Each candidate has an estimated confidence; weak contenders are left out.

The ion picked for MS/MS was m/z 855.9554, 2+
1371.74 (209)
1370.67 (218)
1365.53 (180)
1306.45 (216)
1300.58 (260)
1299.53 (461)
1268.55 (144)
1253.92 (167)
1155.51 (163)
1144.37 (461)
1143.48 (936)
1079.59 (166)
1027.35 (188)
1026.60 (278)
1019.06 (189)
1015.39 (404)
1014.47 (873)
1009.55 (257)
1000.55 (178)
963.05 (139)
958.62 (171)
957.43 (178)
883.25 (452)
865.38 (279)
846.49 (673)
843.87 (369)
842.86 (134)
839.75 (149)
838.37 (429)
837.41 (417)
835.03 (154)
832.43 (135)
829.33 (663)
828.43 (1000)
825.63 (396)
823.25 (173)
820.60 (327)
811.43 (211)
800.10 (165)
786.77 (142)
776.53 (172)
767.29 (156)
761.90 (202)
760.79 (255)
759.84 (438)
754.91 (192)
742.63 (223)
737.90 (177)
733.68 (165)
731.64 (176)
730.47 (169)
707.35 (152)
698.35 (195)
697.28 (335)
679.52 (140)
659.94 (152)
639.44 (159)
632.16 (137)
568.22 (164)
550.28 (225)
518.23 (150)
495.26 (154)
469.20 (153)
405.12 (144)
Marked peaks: y3 +TER 405.12 | y4 +L 518.23 | y5 +N 632.16 | y7 +PV 828.43 | y8 +E 957.43 | y9 +G 1014.47 | y10 +E 1143.48 | y12 +GV 1299.53 | y13 +A 1370.67 | b6 469.20 | b7 +V 568.22 | b8 +E 697.28 | b10 +GE 883.25 | b12 +PV 1079.59 | b7-H2O 550.28 | b10-H2O 865.38 | p-H2O 2+ 846.49 | b8 13C 698.35 | y7 13C 829.33 | y9 13C 1015.39 | y10 13C 1144.37 | y12 13C 1300.58 | y13 13C 1371.74
Rank 1: GVAIAGVEGEPVNLTER, 99%
Modifications: none | Theoretical neutral mass: 1709.8948 Da | Precursor mass error: +0.8 ppm | Backbone bonds with an ion: 10 of 16 | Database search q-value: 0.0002 | Species: Ceratopteris richardii | Precursor neutral mass: 1709.896 Da | Residues whose order the peaks leave open: G1-I4, P11-V12, T15-R17

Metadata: The sample was obtained from Ceratopteris richardii. Native protein complexes of fern (Ceratopteris richardii) frond extract were separated by size exclusion chromatography to profile co-fractionating proteins. Runs are consecutive fractions of a single separation, with no treatment comparison. Protein digestion was performed with trypsin. The instrument used was Orbitrap Fusion. Fragment m/z values are accurate only to about 0.5.